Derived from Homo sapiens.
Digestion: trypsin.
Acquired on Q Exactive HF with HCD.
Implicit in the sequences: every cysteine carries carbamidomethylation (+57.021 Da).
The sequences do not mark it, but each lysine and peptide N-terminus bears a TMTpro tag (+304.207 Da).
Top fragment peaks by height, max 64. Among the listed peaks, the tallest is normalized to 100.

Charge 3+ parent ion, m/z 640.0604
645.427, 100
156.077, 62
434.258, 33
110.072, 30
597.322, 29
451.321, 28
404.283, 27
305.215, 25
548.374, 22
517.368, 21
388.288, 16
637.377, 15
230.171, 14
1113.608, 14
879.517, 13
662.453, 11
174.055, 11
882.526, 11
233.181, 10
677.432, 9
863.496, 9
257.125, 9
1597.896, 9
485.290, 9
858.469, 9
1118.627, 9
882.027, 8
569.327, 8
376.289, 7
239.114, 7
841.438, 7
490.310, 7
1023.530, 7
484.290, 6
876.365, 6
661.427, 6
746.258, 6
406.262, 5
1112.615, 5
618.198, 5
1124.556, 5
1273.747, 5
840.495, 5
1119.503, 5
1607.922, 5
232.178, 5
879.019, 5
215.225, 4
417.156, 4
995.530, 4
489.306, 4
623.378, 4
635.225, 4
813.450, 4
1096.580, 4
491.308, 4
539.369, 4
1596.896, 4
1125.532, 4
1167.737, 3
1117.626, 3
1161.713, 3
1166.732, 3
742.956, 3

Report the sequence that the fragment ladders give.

For the precursor at m/z 640.0604 in charge state 3+, the neutral mass is 1917.159 Da.

y series, read from the C-terminus, beginning at water plus a proton (19.018):
y1 451.321: +432.303 = K(+304.21)
y2 548.374: +97.053 = P
y3 645.427: +97.053 = P
Last y ion to whole peptide (MH+): 1272.74 = a stretch that the mass alone does not identify

Start at 1.007 (a proton) and follow the b series from the N-terminus:
b1 434.258: +433.251 = E with the terminal +304.21
b2 597.322: +163.064 = Y
b4 841.438: +244.116 = a gap that may be F + P, or L/I + M (this step gives no order)
b5 1273.747: +432.309 = K(+304.21)
Delta mass, final b ion to full peptide (MH+ minus water): 626.41 = a stretch that the mass alone does not identify

Partial sequence: EY[244.116]KPPK.

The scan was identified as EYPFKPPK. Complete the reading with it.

244.116 Da is PF, whose residues add up to 244.121.
Peptide mass: 1917.155 Da (calculated).

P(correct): 99%
Peak annotations:
* 451.321 = y1
* 548.374 = y2
* 645.427 = y3
* 539.369 = y4^2+
* 661.427 = y6^2+
* 742.956 = y7^2+
* 434.258 = b1
* 597.322 = b2
* 841.438 = b4
* 1273.747 = b5
* 637.377 = b5^2+
* 406.262 = a1
* 569.327 = a2
* 813.450 = a4
* 677.432 = internal PFK
* 840.495 = internal YPFK
* 305.215 = cleaved tag